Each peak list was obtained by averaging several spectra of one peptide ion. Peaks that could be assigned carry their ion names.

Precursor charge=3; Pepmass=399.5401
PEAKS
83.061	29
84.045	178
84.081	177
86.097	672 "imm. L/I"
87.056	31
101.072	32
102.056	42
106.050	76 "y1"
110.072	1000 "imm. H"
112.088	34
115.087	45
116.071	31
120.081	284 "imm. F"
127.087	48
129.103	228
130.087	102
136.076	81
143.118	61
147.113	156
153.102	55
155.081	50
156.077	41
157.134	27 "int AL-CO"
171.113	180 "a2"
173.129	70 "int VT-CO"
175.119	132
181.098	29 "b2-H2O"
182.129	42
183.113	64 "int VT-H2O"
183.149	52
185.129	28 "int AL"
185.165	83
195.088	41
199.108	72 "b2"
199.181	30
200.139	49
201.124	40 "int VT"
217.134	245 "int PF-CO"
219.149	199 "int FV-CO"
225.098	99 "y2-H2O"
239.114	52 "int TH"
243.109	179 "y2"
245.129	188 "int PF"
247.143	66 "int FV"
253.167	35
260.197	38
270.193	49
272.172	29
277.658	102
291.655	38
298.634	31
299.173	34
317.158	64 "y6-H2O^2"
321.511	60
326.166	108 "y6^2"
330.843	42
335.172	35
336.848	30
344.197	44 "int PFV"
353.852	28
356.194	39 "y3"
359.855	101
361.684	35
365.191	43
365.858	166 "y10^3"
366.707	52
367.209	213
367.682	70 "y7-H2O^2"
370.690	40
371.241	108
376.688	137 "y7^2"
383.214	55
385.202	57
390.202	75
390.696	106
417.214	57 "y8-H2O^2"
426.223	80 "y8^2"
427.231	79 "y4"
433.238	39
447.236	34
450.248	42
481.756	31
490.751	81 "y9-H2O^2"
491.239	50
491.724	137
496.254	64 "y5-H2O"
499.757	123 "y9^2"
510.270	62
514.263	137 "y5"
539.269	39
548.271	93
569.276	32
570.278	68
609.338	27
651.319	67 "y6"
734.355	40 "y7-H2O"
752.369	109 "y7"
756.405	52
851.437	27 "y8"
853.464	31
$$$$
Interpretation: TPFVTHSALHS [0.99]
Molecular formula: C54H81N15O16 | Calculated mass: 1195.5986 Da | Intensity explained: 56%

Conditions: Taxonomy: Escherichia coli. Fragmentation type: HCD.